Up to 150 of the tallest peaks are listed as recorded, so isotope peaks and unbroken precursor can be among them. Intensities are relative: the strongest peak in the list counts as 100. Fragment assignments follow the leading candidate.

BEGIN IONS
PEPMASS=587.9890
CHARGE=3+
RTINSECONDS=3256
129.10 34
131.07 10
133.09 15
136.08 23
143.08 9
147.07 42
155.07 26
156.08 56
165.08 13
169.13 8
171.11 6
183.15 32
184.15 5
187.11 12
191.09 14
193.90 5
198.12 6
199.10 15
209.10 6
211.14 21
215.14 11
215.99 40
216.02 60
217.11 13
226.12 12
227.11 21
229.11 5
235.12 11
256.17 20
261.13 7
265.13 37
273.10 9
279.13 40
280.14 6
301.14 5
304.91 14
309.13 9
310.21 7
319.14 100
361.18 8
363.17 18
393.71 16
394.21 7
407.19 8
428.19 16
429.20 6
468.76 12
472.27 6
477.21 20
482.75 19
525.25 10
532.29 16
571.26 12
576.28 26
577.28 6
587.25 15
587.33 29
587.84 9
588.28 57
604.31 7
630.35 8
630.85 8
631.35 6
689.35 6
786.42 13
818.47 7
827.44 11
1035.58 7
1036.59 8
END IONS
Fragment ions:
y1: 156.08
y2: 227.11
y4: 477.21
y5: 576.28
y7: 786.42
y7(2+): 393.71
b2: 143.08
b3: 256.17
b8: 818.47
y2-H2O: 209.10
int PIV: 310.21
int TSFA: 407.19
immonium Y: 136.08
y7(2+) M+1: 394.21
y5 M+1: 577.28
Top hit: AAIVKTSFASPIVSYAH (almost certain)
Modifications: none; Formula: C82H128N20O23; Calculated mass: 1760.9461 Da; Observed mass: 1760.945 Da

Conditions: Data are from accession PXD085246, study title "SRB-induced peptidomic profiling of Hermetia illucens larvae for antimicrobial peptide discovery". The specimen is from Hermetia illucens. Recorded for this sample: material: whole larvae; time: fifth-instar larvae, 24 h after challenge; treatment: untreated control; extract: 8 M urea lysate, ultrafiltration filtrate (peptides). Was there a digestion step? No, the peptides were measured without protease treatment. Spectra from Q Exactive HF-X, fragmentation method HCD.